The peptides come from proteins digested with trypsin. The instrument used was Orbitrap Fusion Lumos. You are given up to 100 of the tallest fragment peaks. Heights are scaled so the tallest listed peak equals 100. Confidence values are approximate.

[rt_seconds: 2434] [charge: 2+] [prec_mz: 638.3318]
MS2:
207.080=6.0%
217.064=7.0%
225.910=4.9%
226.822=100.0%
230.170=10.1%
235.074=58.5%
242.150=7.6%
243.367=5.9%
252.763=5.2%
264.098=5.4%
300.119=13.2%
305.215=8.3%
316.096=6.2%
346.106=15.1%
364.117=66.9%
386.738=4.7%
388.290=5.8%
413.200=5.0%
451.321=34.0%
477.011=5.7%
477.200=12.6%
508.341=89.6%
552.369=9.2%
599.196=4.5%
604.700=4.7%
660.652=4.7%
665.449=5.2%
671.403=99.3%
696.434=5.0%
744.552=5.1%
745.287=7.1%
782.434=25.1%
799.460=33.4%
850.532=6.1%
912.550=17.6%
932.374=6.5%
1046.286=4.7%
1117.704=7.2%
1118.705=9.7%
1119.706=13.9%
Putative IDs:
1) M[+15.9949]SELQYGK[+304.2071] [99%]
Mods: oxidation on M1 and a TMTpro tag on K8 | Molecular formula: C49[13C]7H91N11[15N]2O18S | Backbone bonds with an ion: 6 of 7 | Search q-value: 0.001
Fragment annotation: y_1+ at 451.321, y_2+ at 508.341, y_3+ at 671.403, y_4+ at 799.460, y_5+ at 912.550, b_2+ at 235.074, b_3+ at 364.117, b_4+ at 477.200, y_4-NH3+ at 782.434, b_2-H2O+ at 217.064, b_3-CH4SO+ at 300.119, b_3-H2O+ at 346.106, b_4-CH4SO+ at 413.200, a_2+ at 207.080, int. LQ at 242.150, tag ion at 305.215